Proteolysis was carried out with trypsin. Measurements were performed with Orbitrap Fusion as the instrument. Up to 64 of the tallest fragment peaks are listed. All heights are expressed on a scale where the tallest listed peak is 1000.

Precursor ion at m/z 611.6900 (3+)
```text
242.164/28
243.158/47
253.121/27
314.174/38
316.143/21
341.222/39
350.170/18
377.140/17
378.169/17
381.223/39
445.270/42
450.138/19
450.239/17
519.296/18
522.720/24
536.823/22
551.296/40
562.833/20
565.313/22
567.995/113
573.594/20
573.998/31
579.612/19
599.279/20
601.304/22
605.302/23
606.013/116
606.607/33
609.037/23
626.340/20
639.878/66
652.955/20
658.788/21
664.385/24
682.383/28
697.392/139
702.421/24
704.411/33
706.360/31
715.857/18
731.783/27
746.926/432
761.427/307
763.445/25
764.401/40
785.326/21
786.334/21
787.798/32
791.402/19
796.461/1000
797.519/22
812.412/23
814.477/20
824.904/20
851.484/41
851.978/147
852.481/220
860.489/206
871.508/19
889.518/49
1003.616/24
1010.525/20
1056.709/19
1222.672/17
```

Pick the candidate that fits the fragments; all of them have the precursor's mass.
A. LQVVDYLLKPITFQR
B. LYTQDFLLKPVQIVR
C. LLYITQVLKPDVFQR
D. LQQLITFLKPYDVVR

LQVVDYLLKPITFQR (A). b and y ions that find a matching peak: 14 for A, 1 for B, 2 for C and 2 for D.

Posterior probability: 99%
Peak labels: 796.461 is y13²⁺, 746.926 is y12²⁺, 761.427 is y6, 852.481 is y14-NH3²⁺ isotope, 860.489 is y14²⁺, 851.978 is y14-NH3²⁺, 697.392 is y11²⁺, 606.013 is precursor-NH3³⁺, 639.878 is y10²⁺, 889.518 is y7, 445.270 is y7²⁺, 851.484 is y14-H2O²⁺, 551.296 is y4, 341.222 is b3, 381.223 is y6²⁺, 573.998 is y14³⁺, 664.385 is y5, 536.823 is b9²⁺, 871.508 is y7-H2O, 450.239 is y3